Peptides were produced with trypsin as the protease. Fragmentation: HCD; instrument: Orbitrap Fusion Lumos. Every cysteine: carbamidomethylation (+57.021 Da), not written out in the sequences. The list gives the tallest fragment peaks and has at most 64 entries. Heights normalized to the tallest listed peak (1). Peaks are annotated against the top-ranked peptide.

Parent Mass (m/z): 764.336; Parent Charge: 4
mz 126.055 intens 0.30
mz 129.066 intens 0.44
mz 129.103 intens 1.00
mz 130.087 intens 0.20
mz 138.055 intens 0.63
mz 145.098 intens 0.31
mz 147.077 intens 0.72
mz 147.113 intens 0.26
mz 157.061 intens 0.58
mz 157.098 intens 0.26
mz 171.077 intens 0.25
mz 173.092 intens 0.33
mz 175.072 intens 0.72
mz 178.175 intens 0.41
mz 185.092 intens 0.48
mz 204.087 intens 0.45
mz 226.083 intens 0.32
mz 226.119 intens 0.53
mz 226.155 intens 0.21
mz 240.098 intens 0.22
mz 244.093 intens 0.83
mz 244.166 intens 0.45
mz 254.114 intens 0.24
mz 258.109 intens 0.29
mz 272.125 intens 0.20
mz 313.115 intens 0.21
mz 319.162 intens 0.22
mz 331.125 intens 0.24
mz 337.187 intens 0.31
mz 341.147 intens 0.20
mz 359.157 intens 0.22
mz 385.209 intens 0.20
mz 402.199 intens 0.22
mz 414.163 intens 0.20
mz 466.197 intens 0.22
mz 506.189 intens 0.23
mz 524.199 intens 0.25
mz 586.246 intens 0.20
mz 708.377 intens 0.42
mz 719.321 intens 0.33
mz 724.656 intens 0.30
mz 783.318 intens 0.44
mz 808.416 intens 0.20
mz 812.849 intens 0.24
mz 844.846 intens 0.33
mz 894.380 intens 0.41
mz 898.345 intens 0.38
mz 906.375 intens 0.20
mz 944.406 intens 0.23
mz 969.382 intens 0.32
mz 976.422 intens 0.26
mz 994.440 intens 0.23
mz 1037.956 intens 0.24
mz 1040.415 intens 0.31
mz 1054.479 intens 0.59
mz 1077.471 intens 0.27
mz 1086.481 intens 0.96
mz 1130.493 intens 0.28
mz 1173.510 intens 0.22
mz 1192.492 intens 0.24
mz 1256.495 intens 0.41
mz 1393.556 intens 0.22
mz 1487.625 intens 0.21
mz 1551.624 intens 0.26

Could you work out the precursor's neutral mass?
Neutral mass = 4 × (m/z − 1.00728) = 3053.315 Da.

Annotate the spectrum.
y1-H2O (129.103), y1-NH3 (130.087), int TA-CO (145.098), a2 (147.077), y1 (147.113), b2-H2O (157.061), int SP-CO (157.098), int TA (173.092), b2 (175.072), int SP (185.092), b3-H2O (244.093), int SSP-H2O (254.114), int AAD (258.109), int SSP (272.125), y3 (319.162), b4-H2O (331.125), int SSSP (359.157), int PSTV (385.209), y4-CH4SO (402.199), y4 (466.197), y7-CH4SO (719.321), y21 3+ (724.656), y7 (783.318), y16-CH4SO 2+ (812.849), y16 2+ (844.846), y17 2+ (894.380), y8 (898.345), y9 (969.382), y10-CH4SO (976.422), y19 2+ (994.440), y20 2+ (1037.956), y10 (1040.415), y21-CH4SO 2+ (1054.479), y21-H2O 2+ (1077.471), y21 2+ (1086.481), y23 2+ (1173.510), y12-CH4SO (1192.492), y12 (1256.495), y13 (1393.556), y15-CH4SO (1487.625), y15 (1551.624)

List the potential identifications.
SSSSTTASSSPSTVVHSAHSEAADSTEM(ox)GDK
Assignment confidence: almost certain
Alternatives: none in contention

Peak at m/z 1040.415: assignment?
Identity of m/z 1040.415: y10 - the last 10 residues (AADSTEMGDK), charge 1+.

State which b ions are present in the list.
b2.

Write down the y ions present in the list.
y1, y3, y4, y7, y8, y9, y10, y12, y13, y15, y16, y17, y19, y20, y21 and y23.

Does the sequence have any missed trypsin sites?
No site was missed.